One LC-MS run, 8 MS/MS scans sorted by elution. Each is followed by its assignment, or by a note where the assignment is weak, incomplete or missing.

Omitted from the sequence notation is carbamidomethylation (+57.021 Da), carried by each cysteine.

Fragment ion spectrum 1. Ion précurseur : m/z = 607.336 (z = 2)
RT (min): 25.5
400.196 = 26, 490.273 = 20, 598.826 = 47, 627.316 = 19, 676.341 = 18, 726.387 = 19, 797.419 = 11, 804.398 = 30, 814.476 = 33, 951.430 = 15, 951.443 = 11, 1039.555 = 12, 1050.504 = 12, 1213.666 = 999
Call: RAGDLNVALER
Reliability: highly likely
Other contenders: nothing close
Modifications: none
Formula: C50H88N18O17
Cleavages seen: 5 of 10
From protein: Intermediate filament-like cell shape determinant creS (creS, A0A0H3CD98)
Taxon: Caulobacter vibrioides
Residues the ladder does not order: R1-D4, L5-N6, L9-E10
Assigned peaks: b4 at 400.196 | precursor-NH3++ at 598.826 | b6 at 627.316 | b7 at 726.387 | b8 at 797.419 | y7 at 814.476 | b10 at 1039.555 | precursor at 1213.666
Looks chimeric with: VYM[+15.9949]QADAPFR, 2+, precursor 607.29. Ions: y4 at 490.273 | y6 at 676.341 | y7 at 804.398 | y8 at 951.430

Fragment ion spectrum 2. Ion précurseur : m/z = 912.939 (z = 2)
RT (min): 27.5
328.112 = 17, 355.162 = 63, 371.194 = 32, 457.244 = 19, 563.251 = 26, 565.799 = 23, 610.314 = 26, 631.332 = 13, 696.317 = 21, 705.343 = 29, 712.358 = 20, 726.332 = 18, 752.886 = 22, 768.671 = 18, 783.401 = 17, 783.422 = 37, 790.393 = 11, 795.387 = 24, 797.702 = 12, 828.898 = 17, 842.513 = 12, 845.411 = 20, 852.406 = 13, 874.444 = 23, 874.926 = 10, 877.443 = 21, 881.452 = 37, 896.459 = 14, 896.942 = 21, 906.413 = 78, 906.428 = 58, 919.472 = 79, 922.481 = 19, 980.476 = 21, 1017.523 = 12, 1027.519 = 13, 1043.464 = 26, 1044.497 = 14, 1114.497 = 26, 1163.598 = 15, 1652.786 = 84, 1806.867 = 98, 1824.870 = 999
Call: ATPEQAIAHPNWSM[+15.9949]GAK
Reliability: highly likely
Other contenders: nothing close
Modifications: oxidation on M14
Formula: C79H121N23O25S
Cleavages seen: 4 of 16
From protein: 1-deoxy-D-xylulose 5-phosphate reductoisomerase (dxr, B8GWR7)
Taxon: Caulobacter vibrioides
Residues the ladder does not order: A1-T2, P3-I7, P10-K17
Assigned peaks: y13-NH3++ at 705.343 | y8 at 906.413 | b9 at 919.472 | y9 at 1043.464 | y10 at 1114.497 | y11-CH4SO at 1163.598 | y15 at 1652.786 | precursor at 1824.870

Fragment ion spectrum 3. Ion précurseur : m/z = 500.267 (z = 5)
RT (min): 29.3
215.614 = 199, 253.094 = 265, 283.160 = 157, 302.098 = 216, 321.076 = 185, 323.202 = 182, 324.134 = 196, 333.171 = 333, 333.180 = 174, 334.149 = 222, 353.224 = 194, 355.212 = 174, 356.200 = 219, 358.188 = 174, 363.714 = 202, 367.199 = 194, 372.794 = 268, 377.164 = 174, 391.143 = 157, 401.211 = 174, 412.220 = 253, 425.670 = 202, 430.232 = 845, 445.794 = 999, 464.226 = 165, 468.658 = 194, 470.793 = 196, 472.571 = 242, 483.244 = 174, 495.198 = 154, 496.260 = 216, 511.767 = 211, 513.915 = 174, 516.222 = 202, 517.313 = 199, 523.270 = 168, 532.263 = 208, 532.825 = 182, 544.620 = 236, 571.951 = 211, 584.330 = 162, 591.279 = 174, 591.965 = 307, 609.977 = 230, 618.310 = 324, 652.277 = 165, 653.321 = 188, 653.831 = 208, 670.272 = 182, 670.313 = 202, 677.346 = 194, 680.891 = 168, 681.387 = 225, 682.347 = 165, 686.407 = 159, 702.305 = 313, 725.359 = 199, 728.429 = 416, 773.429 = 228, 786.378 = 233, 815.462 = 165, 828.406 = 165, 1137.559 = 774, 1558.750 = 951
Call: VRPPKEGEEDPAHDVLGLKPGEK
Reliability: more likely than not
Other contenders: IRPPKEGEDDPAHDVLGLKPGEK - less likely
Different peptides fit this precursor.
Assigned peaks, assuming the first: y3 at 333.180 | b3 at 353.224 | y7-NH3++ at 356.200 | y4-H2O at 412.220 | y4 at 430.232 | y9++ at 470.793 | b9++ at 511.767 | b12++ at 653.321 | y13++ at 680.891 | y13++ M+1 at 681.387 | y7 at 728.429 | b10 at 1137.559

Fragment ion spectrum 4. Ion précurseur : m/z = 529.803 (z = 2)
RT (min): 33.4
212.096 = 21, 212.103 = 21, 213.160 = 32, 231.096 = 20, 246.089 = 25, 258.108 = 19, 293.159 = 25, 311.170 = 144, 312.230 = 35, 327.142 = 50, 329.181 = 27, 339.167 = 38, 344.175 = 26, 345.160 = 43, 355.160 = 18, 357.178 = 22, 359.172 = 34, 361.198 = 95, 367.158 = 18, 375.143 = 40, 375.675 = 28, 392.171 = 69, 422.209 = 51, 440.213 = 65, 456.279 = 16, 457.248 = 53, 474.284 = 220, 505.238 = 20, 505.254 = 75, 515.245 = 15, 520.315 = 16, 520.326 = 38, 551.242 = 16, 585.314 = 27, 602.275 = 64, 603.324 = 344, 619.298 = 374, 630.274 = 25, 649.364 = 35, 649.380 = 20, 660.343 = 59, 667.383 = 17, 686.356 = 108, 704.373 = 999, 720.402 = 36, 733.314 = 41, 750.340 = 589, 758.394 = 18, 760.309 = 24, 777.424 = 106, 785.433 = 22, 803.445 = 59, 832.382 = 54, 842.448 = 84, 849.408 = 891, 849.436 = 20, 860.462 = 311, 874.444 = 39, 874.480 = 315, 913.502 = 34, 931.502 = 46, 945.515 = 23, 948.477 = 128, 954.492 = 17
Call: LAPGAEVFVR
Reliability: highly likely
Other contenders: nothing close
Modifications: none
Formula: C49H79N13O13
Cleavages seen: 6 of 9
From protein: S-adenosylmethionine-dependent methyltransferase related protein (flmE, A0A0H3CB26)
Taxon: Caulobacter vibrioides
Residues the ladder does not order: V7-R10
Assigned peaks: y4 at 520.326 | y5 at 649.364 | y6 at 720.402 | y7 at 777.424 | y8 at 874.480 | y9 at 945.515

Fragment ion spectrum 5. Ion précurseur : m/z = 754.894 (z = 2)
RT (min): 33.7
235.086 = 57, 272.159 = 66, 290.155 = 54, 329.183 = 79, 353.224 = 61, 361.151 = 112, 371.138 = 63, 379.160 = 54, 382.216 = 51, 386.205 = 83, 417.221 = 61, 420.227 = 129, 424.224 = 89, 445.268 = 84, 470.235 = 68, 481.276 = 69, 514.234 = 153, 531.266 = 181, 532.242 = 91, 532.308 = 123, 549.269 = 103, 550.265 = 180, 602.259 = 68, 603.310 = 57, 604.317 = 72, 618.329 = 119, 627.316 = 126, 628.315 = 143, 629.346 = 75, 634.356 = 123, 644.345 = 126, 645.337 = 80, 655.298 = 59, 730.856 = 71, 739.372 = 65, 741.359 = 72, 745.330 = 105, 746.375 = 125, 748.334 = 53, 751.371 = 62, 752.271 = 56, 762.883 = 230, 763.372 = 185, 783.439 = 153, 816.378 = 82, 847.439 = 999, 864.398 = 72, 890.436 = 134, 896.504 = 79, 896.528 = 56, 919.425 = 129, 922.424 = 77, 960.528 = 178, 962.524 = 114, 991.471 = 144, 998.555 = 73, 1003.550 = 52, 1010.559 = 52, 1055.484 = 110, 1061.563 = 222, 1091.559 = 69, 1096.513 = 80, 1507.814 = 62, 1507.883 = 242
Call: GLNYTLPM[+15.9949]ASAQVK
Reliability: highly likely
Other contenders: nothing close
Modifications: oxidation on M8
Formula: C66H109N17O21S
Cleavages seen: 5 of 13
From protein: 3-phosphoshikimate 1-carboxyvinyltransferase (aroA, B8H6A8)
Taxon: Caulobacter vibrioides
Residues the ladder does not order: G1-Y4, P7-A9, A11-K14
Assigned peaks: internal-NYT-H2O at 361.151 | internal-NYT at 379.160 | internal-SAQV at 386.205 | y8++ at 424.224 | y4 at 445.268 | b5-H2O at 531.266 | b5-NH3 at 532.242 | y5 at 532.308 | b5 at 549.269 | internal-PM[+15.9949]ASAQ at 602.259 | y11-NH3++ at 604.317 | b6-H2O at 644.345 | b6-NH3 at 645.337 | precursor-NH3++ at 746.375 | y8-CH4SO at 783.439 | y8 at 847.439 | y9-CH4SO at 896.528 | y9 at 960.528 | y10 at 1061.563

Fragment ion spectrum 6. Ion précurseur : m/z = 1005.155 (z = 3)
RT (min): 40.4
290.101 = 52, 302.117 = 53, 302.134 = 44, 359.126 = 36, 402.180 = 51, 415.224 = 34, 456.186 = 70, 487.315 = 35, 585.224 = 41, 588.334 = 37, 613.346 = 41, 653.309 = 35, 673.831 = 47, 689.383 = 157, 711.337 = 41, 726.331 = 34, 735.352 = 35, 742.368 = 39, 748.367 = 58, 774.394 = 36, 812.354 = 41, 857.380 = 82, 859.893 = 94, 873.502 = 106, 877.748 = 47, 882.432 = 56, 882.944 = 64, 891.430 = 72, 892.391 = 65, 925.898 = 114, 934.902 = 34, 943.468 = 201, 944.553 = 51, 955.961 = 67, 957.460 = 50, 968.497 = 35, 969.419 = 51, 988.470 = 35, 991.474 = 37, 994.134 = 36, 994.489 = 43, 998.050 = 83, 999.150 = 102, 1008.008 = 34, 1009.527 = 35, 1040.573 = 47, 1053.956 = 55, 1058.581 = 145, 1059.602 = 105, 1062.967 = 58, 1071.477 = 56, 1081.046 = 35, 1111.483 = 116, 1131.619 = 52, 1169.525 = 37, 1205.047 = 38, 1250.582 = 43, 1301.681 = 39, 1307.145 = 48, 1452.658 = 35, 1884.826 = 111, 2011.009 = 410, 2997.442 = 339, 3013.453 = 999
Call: QCLLNDNRNPGWDEATANAALTEALGAK
Reliability: highly likely
Other contenders: nothing close
Modifications: only the fixed ones
Formula: C126H201N39O45S
Cleavages seen: 8 of 27
From protein: Porphyromonas-type peptidyl-arginine deiminase (CCNA_00211, A0A0H3C5E1)
Taxon: Caulobacter vibrioides
Residues the ladder does not order: Q1-L3, L4-N9, P10-A15, N18-A19, A20-L21, E23-K28
Assigned peaks: internal-EAT at 302.134 | b3 at 402.180 | internal-PGWD at 456.186 | y6 at 588.334 | y7 at 689.383 | y9 at 873.502 | b15++ at 892.391 | y19++ at 943.468 | y20-H2O++ at 991.474 | precursor-H2O+++ at 999.150 | y11-H2O at 1040.573 | y11 at 1058.581 | b9-NH3 at 1111.483 | b22-NH3++ at 1205.047 | b16 at 1884.826 | precursor at 3013.453

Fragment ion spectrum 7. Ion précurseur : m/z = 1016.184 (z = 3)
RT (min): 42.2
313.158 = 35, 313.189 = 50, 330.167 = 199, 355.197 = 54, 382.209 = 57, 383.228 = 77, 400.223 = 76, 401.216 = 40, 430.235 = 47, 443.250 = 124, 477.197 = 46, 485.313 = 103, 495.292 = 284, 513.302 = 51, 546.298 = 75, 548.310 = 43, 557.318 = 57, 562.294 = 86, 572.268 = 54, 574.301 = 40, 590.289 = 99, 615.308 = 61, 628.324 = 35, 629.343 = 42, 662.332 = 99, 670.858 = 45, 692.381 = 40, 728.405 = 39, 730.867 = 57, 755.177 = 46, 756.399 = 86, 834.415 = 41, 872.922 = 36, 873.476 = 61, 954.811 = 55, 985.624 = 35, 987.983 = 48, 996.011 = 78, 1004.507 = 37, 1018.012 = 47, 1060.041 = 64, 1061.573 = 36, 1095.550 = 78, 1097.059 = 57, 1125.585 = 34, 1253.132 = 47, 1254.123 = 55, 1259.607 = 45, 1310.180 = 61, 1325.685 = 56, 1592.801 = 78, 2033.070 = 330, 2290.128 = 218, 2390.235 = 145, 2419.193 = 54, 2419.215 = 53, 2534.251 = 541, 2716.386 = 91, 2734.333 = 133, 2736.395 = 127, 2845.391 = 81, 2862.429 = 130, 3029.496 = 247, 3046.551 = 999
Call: ALQSIDQTAQSITELSNSANTLVDGDAKR
Reliability: highly likely
Other contenders: nothing close
Modifications: none
Formula: C125H212N38O50
Cleavages seen: 11 of 28
From protein: ABC membrane transporter, periplasmic component (CCNA_02405, A0A0H3C9P7)
Taxon: Caulobacter vibrioides
Residues the ladder does not order: A1-L2, S11-T21, L22-D24, G25-R29
Assigned peaks: b3 at 313.189 | internal-ELS at 330.167 | b4-H2O at 382.209 | b4 at 400.223 | a5 at 485.313 | b5-H2O at 495.292 | b5 at 513.302 | y5 at 546.298 | y12-NH3++ at 615.308 | b6 at 628.324 | b7 at 756.399 | y8 at 873.476 | y27+++ at 954.811 | y19++ at 996.011 | y20++ at 1060.041 | y21++ at 1095.550 | y23 at 2419.215 | y24 at 2534.251 | y26-H2O at 2716.386 | y26 at 2734.333 | y27-NH3 at 2845.391 | y27 at 2862.429 | precursor at 3046.551

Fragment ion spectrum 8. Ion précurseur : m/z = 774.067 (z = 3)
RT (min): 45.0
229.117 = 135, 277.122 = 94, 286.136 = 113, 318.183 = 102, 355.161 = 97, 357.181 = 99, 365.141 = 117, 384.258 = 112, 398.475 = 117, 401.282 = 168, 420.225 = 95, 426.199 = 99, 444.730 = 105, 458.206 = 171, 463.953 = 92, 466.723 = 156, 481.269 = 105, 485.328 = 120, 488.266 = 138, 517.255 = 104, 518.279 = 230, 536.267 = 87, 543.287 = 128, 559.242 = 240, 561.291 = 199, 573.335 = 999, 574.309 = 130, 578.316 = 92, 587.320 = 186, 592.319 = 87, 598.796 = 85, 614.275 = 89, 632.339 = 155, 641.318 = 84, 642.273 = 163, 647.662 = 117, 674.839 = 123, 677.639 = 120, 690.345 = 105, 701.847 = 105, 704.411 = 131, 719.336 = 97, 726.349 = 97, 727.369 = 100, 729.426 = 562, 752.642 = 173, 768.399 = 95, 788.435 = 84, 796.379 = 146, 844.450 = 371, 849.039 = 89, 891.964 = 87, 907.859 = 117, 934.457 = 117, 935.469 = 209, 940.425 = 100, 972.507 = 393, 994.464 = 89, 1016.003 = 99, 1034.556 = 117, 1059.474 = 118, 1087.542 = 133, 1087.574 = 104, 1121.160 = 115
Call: GIFEKDPFVSLDQDGVGDLIR
Reliability: highly likely
Other contenders: nothing close
Modifications: none
Formula: C104H162N26O34
Cleavages seen: 9 of 20
From protein: Pyruvate, phosphate dikinase (CCNA_01538, A0A0H3C7L8)
Taxon: Caulobacter vibrioides
Residues the ladder does not order: G1-F3, E4-D6, P7-F8, V9-L11, G15-V16, G17-D18, L19-R21
Assigned peaks: b3 at 318.183 | y3-NH3 at 384.258 | y3 at 401.282 | y5 at 573.335 | b12++ at 674.839 | b6 at 690.345 | y7 at 729.426 | precursor-NH3+++ at 768.399 | b14++ at 796.379 | y8 at 844.450 | b8 at 934.457 | y9 at 972.507 | y10 at 1087.542

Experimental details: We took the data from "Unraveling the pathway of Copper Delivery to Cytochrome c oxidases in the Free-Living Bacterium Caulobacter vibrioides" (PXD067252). Sample source (organism): Caulobacter vibrioides NA1000. Recorded for this sample: strain: NA1000; material: whole cells. The protein sample was treated with trypsin for digestion. The instrument in this experiment was timsTOF Pro.